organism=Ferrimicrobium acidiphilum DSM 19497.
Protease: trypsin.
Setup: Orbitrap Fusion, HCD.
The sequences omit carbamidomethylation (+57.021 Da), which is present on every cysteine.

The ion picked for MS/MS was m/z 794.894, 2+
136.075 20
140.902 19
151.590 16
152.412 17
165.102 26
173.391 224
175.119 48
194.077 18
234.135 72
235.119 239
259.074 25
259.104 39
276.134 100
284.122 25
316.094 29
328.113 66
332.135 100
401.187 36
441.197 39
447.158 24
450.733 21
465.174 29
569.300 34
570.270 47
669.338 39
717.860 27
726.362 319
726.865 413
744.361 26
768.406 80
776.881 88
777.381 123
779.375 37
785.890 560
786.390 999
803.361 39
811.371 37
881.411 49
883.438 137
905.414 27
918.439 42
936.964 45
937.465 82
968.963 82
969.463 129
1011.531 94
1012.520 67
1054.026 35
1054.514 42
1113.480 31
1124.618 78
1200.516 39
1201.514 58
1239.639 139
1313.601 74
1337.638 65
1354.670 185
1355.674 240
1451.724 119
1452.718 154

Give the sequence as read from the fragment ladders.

Neutral precursor mass: 1587.773 Da, from m/z 794.894 at charge 2+.

y series, read from the C-terminus, starting from water plus a proton (19.018):
y1 175.119: +156.101 = R
y 570.270: +395.151 = a stretch that the mass alone does not identify
y 669.338: +99.068 = V
y 768.406: +99.068 = V
y 883.438: +115.032 = D
y 1011.531: +128.093 = K
y 1124.618: +113.087 = L/I
y 1239.639: +115.021 = D
y 1354.670: +115.031 = D
y 1451.724: +97.054 = P
Step from the final y ion to the whole peptide (MH+): 137.06 = H

b ions in order from the N-terminus, measured from a proton (1.007):
b2 235.119: +234.112 = a gap consistent with A + Y, or F + S, or H + P
b4 465.174: +230.055 = perhaps D + D

From these steps alone: HPDDLKDVV{395.151}R. Mass does not tell L from I, so L stands for either.

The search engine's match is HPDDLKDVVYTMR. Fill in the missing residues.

- YTM: calculated 395.151, observed 395.151
The peptide's calculated mass is 1587.772 Da.

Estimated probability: 0.99
Annotated peaks:
y1	175.12
y4	570.27
y5	669.34
y6	768.41
y7	883.44
y8	1011.53
y9	1124.62
y10	1239.64
y11	1354.67
y12	1451.72
y12++	726.36
b2	235.12
b4	465.17
y11-NH3	1337.64
b3-H2O	332.14
b4-H2O	447.16
b7-H2O	803.36
precursor-H2O++	785.89
int. PDD	328.11
int. PDDL	441.20
immonium Y	136.08
y12++ M+1	726.87
precursor-H2O++ M+1	786.39
y11 M+1	1355.67
y12 M+1	1452.72